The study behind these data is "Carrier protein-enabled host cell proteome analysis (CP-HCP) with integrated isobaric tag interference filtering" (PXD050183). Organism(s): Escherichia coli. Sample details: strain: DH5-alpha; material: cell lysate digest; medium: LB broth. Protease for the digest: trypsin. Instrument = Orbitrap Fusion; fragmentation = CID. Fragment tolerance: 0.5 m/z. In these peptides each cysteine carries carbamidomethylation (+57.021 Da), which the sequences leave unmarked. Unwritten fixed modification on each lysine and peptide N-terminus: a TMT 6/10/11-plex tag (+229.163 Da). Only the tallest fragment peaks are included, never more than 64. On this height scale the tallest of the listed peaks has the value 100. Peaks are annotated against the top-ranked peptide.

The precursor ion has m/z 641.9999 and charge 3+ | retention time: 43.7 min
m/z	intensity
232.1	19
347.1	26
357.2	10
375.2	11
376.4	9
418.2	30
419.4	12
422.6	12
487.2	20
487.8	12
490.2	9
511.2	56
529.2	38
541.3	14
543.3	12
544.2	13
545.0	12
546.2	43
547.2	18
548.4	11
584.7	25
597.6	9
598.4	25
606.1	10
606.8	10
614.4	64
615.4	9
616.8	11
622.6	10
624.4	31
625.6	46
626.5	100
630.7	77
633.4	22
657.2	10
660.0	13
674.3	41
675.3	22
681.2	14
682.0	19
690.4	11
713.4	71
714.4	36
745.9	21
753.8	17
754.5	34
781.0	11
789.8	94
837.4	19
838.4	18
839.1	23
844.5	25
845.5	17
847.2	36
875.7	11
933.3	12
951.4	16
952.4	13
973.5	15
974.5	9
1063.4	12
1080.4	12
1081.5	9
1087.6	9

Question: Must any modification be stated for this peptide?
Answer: No modifications to list.

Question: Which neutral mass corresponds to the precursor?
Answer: 1922.978 Da, i.e. (m/z − 1.00728) × 3.

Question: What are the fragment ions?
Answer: 232.1 = y2, 347.1 = y3, 418.2 = y4, 487.2 = b7^2, 543.3 = b3, 546.2 = y5, 547.2 = y5 M+1, 614.4 = b4, 615.4 = b4 M+1, 625.6 = b9^2, 657.2 = y6-17, 674.3 = y6, 675.3 = y6 M+1, 713.4 = b5, 714.4 = b5 M+1, 753.8 = b11^2, 789.8 = b12^2, 837.4 = y7, 844.5 = b6, 845.5 = b6 M+1, 847.2 = b13^2, 875.7 = b14^2, 951.4 = y8, 973.5 = b7, 974.5 = b7 M+1, 1080.4 = y9, 1081.5 = y9 M+1, 1087.6 = b8

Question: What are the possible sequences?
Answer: TLVAVMENYQQADGR - firm, 99%